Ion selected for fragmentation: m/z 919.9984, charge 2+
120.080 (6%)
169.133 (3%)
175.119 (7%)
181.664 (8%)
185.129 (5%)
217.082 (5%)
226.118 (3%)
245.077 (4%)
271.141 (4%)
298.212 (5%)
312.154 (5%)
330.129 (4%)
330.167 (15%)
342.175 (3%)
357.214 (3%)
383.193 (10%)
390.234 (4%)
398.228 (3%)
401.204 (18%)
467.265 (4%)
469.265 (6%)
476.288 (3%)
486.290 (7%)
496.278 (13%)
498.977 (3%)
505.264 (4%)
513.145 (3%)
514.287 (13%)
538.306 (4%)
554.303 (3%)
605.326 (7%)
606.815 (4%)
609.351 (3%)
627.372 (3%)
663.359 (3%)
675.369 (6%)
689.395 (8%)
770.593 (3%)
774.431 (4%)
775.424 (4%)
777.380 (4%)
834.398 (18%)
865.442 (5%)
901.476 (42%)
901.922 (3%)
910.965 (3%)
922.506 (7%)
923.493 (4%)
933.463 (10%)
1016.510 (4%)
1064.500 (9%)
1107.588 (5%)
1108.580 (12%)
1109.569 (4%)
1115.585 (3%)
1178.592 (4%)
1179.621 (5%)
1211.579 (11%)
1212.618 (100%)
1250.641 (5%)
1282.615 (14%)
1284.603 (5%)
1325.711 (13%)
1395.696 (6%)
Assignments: 175.119 -> y1, 689.395 -> y7, 901.476 -> y9, 1016.510 -> y10, 1212.618 -> y12, 606.815 -> y12^2, 1325.711 -> y13, 663.359 -> y13^2, 217.082 -> b2, 330.167 -> b3, 401.204 -> b4, 514.287 -> b5, 627.372 -> b6, 312.154 -> b3-H2O, 383.193 -> b4-H2O, 496.278 -> b5-H2O, 486.290 -> a5, 185.129 -> internal LA, 298.212 -> internal LAL, 357.214 -> internal AATL
Proposed peptide: SELALLPVDPDASAATLR, probability 0.99
Modified residues: none
Elemental formula: C80H135N21O28
Monoisotopic mass: 1837.9785 Da
Matched intensity: 55%
Bonds covered: 9 of 17
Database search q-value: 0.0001
Precursor neutral mass: 1837.982 Da
Stretches of unproven order: S1-E2, P7-V8, P10-D11, A12-L17
Probable second peptide in the scan: VDDEEAAWFVAVDSGVK/2 at m/z 918.94, with 330.129 -> b3, 390.234 -> y4, 505.264 -> y5, 675.369 -> y7, 1107.588 -> y10

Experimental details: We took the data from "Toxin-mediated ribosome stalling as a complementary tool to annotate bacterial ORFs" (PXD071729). Sample from Mycobacterium tuberculosis H37Rv. Cleaved with trypsin. The experiment used Orbitrap Eclipse as its mass spectrometer.